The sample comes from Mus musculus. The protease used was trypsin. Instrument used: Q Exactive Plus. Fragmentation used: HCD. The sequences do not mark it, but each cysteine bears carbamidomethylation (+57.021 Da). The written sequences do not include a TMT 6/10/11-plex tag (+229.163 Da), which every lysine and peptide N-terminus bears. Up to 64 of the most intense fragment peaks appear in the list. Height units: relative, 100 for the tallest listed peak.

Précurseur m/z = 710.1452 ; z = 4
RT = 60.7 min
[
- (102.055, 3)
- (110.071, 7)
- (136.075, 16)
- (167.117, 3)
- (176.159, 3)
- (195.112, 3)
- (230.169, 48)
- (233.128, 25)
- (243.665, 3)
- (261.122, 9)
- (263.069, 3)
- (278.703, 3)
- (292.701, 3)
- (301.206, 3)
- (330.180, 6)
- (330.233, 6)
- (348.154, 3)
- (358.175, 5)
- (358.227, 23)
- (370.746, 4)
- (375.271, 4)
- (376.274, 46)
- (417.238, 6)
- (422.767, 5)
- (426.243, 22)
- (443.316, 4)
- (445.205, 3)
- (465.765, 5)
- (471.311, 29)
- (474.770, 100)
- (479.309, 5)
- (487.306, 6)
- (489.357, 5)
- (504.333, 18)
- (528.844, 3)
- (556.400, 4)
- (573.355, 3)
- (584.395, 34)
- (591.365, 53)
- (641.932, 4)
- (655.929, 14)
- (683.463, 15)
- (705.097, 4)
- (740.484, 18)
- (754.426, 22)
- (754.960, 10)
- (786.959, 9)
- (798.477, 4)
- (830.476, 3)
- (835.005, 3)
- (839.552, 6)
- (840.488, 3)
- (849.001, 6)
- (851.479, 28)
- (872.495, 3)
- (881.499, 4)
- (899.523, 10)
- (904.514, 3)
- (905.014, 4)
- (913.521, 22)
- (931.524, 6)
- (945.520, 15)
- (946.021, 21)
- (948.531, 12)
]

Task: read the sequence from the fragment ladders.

The precursor has m/z 710.1452 and charge 4+, which gives a neutral mass of 2836.552 Da.

Start at 19.018 (water plus a proton) and follow the y series from the C-terminus:
y1 376.274: +357.256 = K(+229.16)
y2 504.333: +128.059 = Q
y3 591.365: +87.032 = S
y4 754.426: +163.061 = Y
y5 851.479: +97.053 = P
y6 948.531: +97.052 = P
Gap between the last y ion and the whole peptide (MH+): 1889.03 = unidentified residues

b ladder, starting at 1.007 for a proton, read from the N-terminus:
b1 358.227: +357.220 = Q with the terminal +229.16
b2 471.311: +113.084 = L/I
b3 584.395: +113.084 = L/I
b4 683.463: +99.068 = V
b5 740.484: +57.021 = G
b6 839.552: +99.068 = V

Between the cleavages of b 839.552 and y 948.531, by the precursor mass: 1050.48 = unidentified residues

From these steps alone: QLLVGV<gap 1050.48>PPYSQK. Read L as L or I.

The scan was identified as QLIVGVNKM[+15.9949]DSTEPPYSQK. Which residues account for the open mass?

- NK[+229.1629]M[+15.9949]DSTE: calculated 1050.485, observed 1050.48
Its calculated mass is 2836.561 Da, and the precursor gives 2836.552.

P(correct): 99%
Fragment annotation: [(102.055, "imm(E)"), (136.075, "imm(Y)"), (167.117, "internal-PP-CO"), (195.112, "internal-PP"), (230.169, "tag ion"), (233.128, "internal-PY-CO"), (261.122, "internal-PY"), (263.069, "internal-M[+15.9949]D"), (330.233, "a1"), (348.154, "internal-PYS"), (358.175, "internal-PPY"), (358.227, "b1"), (376.274, "y1"), (417.238, "y5-H2O++"), (426.243, "y5++"), (443.316, "a2"), (445.205, "internal-PPYS"), (465.765, "y6-H2O++"), (471.311, "b2"), (474.770, "y6++"), (487.306, "y2-NH3"), (504.333, "y2"), (556.400, "a3"), (573.355, "y3-H2O"), (584.395, "b3"), (591.365, "y3"), (655.929, "b8++"), (683.463, "b4"), (740.484, "b5"), (754.426, "y4"), (786.959, "b10++"), (830.476, "b11++"), (839.552, "b6"), (851.479, "y5"), (945.520, "b13++"), (946.021, "b13++ M+1"), (948.531, "y6")]